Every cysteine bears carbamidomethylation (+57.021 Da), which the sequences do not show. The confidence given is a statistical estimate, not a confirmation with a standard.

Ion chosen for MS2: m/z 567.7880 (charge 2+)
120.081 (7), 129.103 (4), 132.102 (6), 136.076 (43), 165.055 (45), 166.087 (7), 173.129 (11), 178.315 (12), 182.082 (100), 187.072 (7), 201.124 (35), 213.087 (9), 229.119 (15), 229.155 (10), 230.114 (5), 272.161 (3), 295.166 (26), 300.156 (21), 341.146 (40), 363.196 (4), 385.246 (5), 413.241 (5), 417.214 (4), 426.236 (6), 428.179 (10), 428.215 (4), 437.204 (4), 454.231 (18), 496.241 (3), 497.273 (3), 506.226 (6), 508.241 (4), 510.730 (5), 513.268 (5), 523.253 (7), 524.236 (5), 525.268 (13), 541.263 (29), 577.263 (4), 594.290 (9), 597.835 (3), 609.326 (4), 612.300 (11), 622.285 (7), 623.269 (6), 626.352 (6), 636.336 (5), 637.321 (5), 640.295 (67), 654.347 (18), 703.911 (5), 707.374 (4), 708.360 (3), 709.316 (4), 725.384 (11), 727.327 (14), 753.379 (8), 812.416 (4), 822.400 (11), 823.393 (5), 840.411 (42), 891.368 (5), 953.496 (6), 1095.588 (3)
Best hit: ISPDQLADLY (confident, 99%)
Formula: C51H79N11O18 | Monoisotopic mass: 1133.5605 Da | Precursor mass error: +0.9 ppm | Matched intensity: 72% | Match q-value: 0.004 | Species: Homo sapiens | Neutral mass: 1133.561 Da | Order not shown by the fragments: I1-S2, P3-Q5
Ions assigned: 136.076 = Y immonium | 173.129 = a2 | 182.082 = y1 | 187.072 = internal-AD | 201.124 = b2 | 213.087 = internal-PD | 229.119 = internal-DL | 295.166 = y2 | 300.156 = internal-LAD | 341.146 = internal-PDQ | 413.241 = internal-LADL | 428.179 = internal-SPDQ | 428.215 = internal-DQLA | 454.231 = internal-PDQL | 513.268 = a5 | 523.253 = b5-18 | 524.236 = b5-17 | 525.268 = internal-PDQLA | 541.263 = b5 | 626.352 = a6 | 636.336 = b6-18 | 637.321 = b6-17 | 640.295 = internal-PDQLAD | 654.347 = b6 | 707.374 = b7-18 | 708.360 = b7-17 | 725.384 = b7 | 812.416 = a8 | 822.400 = b8-18 | 823.393 = b8-17 | 840.411 = b8 | 953.496 = b9

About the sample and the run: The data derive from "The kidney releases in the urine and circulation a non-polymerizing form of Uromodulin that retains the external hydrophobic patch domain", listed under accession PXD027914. Species of origin: Homo sapiens. The sample: method: Orbitrap Fusion Lumos, chymotrypsin digest, EThcD. Digestion protease: chymotrypsin. Spectra were acquired by HCD fragmentation.